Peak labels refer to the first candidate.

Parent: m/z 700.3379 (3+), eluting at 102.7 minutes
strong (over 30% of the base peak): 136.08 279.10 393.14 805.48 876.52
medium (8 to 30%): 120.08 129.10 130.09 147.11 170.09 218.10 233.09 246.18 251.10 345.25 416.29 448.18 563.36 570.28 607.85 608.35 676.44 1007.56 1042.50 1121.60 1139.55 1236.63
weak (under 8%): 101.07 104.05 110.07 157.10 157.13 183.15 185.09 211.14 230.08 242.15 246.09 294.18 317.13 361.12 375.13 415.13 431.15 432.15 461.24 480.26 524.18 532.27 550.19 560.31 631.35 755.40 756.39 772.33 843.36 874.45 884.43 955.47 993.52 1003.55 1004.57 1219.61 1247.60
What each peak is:
mz,ion
147.11,y(1)
294.18,y(2)
480.26,y(3)
884.43,y(6)
955.47,y(7)
1042.50,y(8)
1139.55,y(9)
570.28,y(9)++
129.10,y(1)-H2O
130.09,y(1)-NH3
772.33,b(8)-H2O
843.36,b(9)-H2O
101.07,imm(Q)
120.08,imm(F)
Match: GTLQCEASAVPSAEFQWFK (strong)
PTMs: none | Molecular formula: C95H139N23O29S | Backbone bonds with an ion: 7 of 18 | From protein: Neurotrimin (Ntm, Q99PJ0) | Residues: 239-257
Likely also present: YDNMAELFAVVK [z=2] - y(2) 246.18, b(2) 279.10, y(3) 345.25, b(3) 393.14, y(4) 416.29, b(4) 524.18, y(5) 563.36, y(6) 676.44, y(7) 805.48, y(8) 876.52, y(9) 1007.56, y(10) 1121.60, y(11) 1236.63

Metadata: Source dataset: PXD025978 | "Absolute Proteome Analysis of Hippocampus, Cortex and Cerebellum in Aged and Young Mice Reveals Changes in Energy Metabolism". Sample from Mus musculus. Experimental condition: strain: C57BL/10J; extract: SDS lysate, MED FASP LysC and trypsin digest. Digested with trypsin. Which instrument and fragmentation? Q Exactive HF and HCD.